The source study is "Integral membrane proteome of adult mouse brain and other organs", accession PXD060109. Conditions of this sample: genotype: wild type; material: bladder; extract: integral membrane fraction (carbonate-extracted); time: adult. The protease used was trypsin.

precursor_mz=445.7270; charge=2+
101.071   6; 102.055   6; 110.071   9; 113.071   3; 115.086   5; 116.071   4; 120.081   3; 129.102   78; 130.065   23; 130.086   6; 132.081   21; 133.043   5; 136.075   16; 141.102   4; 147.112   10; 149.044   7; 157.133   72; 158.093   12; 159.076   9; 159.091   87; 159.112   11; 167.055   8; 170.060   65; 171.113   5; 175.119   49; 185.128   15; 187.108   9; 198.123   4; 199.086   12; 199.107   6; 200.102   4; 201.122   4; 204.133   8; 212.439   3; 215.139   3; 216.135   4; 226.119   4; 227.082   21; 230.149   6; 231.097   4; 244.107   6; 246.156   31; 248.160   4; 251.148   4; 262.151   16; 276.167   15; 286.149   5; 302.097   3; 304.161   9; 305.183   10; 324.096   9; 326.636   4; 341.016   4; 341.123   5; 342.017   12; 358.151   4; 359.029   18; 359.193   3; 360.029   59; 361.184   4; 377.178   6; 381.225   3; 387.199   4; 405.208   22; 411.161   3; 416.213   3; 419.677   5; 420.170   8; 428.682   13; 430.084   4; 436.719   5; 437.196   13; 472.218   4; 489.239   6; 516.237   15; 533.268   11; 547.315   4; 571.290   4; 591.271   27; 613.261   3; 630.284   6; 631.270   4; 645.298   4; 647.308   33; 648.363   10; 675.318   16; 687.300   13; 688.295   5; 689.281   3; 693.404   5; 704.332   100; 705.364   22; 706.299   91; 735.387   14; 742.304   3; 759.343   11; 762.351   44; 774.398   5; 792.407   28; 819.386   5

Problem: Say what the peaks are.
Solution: 175.119 [y1]; 246.156 [y2]; 361.184 [y3]; 489.239 [y4]; 675.318 [y5]; 762.351 [y6]; 216.135 [b2]; 645.298 [b5]; 158.093 [y1-NH3]; 472.218 [y4-NH3]; 198.123 [b2-H2O]; 199.107 [b2-NH3]; 436.719 [prec-H2O 2+]; 101.071 [Q immonium]; 159.091 [W immonium]

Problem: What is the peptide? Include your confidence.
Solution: KSWQDAR (confident, 99%)
Probable second peptide in the scan: WGNQTER, 2+, precursor 445.71. Ions: 244.107 [b2]; 304.161 [y2]; 358.151 [b3]; 405.208 [y3]; 533.268 [y4]; 647.308 [y5]; 704.332 [y6]